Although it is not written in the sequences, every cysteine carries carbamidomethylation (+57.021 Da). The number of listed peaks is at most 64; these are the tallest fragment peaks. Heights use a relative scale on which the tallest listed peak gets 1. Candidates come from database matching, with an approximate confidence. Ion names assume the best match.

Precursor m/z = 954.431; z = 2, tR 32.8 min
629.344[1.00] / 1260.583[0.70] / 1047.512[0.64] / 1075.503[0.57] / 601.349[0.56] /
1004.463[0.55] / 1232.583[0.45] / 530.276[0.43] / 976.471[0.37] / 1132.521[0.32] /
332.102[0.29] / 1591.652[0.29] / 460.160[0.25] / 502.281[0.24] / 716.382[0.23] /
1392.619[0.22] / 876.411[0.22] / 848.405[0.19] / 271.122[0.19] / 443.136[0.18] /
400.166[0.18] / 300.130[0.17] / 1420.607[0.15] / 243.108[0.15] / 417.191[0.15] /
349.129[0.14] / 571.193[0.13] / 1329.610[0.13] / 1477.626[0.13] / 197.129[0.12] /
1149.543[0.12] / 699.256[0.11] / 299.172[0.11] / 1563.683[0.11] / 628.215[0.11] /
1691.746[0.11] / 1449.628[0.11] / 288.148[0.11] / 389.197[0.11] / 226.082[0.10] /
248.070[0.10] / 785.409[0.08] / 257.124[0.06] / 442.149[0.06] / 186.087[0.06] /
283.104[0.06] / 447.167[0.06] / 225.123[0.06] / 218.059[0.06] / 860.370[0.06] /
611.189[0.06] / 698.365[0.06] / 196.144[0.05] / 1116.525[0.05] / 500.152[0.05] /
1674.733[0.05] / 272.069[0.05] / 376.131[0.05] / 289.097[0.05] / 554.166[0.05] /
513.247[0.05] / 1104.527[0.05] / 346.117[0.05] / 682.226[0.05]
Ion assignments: 288.148 [b2 +MR], 417.191 [b3 +E], 530.276 [b4 +I], 629.344 [b5 +V], 716.382 [b6 +S], 876.411 [b7 +C], 1004.463 [b8 +Q], 1075.503 [b9 +A], 1132.521 [b10 +G], 1260.583 [b11 +Q], 1420.607 [b12 +C], 1477.626 [b13 +G], 860.370 [b15^2+ +NQ], 299.172 [y3-H2O], 271.122 [b2-NH3], 400.166 [b3-NH3], 513.247 [b4-NH3], 698.365 [b6-H2O], 389.197 [a3], 502.281 [a4], 601.349 [a5], 848.405 [a7], 976.471 [a8], 1047.512 [a9], 1104.527 [a10], 1232.583 [a11], 1392.619 [a12], 186.087 [int. GQ], 218.059 [int. CG], 243.108 [int. NQ], 248.070 [int. SC], 257.124 [int. QAG], 289.097 [int. CQ], 300.130 [int. GNQ], 332.102 [int. CGN], 346.117 [int. GQC], 376.131 [int. SCQ], 447.167 [int. SCQA], 460.160 [int. QCGN]
Likeliest peptide: MREIVSCQAGQCGNQIG - secure
Modified residues: only the fixed ones; Theoretical neutral mass: 1906.8448 Da; Order not shown by the fragments: M1-R2, N14-Q15, I16-G17

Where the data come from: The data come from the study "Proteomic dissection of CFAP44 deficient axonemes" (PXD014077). Derived from Leishmania mexicana MHOM/GT/2001/U1103. Recorded for this sample: strain: MHOM/GT/2001/U1103 Cas9 T7; material: flagellar skeletons (axonemes) of promastigotes; genotype: parental (Cas9 T7); extract: detergent- and salt-insoluble flagellar skeleton fraction. The proteins underwent trypsin digestion. Precursors were fragmented using HCD; instrument: Q Exactive.